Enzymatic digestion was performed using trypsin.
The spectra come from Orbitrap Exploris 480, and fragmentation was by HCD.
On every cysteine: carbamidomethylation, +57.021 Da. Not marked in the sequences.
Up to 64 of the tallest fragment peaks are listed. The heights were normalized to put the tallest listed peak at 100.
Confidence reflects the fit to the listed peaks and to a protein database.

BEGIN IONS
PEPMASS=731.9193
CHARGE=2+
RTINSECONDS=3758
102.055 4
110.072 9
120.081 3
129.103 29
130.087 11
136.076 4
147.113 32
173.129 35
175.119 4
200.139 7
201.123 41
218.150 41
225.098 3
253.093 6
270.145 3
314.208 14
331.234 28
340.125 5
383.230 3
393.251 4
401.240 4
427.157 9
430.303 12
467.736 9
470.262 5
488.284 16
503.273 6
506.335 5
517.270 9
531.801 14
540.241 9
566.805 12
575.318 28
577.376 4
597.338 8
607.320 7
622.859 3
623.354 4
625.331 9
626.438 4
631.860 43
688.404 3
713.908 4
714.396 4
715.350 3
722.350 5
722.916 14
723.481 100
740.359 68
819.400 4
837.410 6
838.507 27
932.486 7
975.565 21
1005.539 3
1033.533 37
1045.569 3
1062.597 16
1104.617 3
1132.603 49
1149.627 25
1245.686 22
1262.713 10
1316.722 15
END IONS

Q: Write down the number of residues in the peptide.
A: Residues: 14.

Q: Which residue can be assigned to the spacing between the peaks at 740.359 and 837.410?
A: The gap comes to 97.051. The residue that fits is proline (P), residue mass 97.053.

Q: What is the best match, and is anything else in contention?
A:
1. SILSSHDPPVVLAK | 0.99

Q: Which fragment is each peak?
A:
y7 723.481
b7 740.359
b11 1132.603
y12²⁺ 631.860
y2 218.150
b2 201.123
b10 1033.533
a2 173.129
y1 147.113
y1-H2O 129.103
y11²⁺ 575.318
y3 331.234
y8 838.507
y11 1149.627
b12 1245.686
y9 975.565
y10 1062.597
y9²⁺ 488.284
b13 1316.722
b3 314.208
parent-H2O²⁺ 722.916
y10²⁺ 531.801
b11²⁺ 566.805
y4 430.303
y1-NH3 130.087
y12 1262.713
b6 625.331
b10²⁺ 517.270
H immonium 110.072
internal SSHD 427.157
b9²⁺ 467.736
a6 597.338
b6-H2O 607.320
y2-H2O 200.139
b8 837.410
internal HD 253.093
internal SHD 340.125
internal PPVVL 506.335
b7-H2O 722.350
b5-H2O 470.262
internal PPVV 393.251
internal PPVVLA 577.376
b4 401.240
b8-H2O 819.400
y13²⁺ 688.404
y12-H2O²⁺ 622.859
b4-H2O 383.230
a10 1005.539
internal SH 225.098
y10-NH3 1045.569

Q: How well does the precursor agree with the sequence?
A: Calculation gives m/z 731.9168, hence an error of +3.4 ppm.

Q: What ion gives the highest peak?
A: The signal at m/z 723.481 corresponds to y7, namely the last 7 residues (PPVVLAK), charge 1+.

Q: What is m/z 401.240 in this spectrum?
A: m/z 401.240 represents b4, namely the first 4 residues (SILS), charge 1+.

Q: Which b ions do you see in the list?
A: b2, b3, b4, b6, b7, b8, b9, b10, b11, b12 and b13.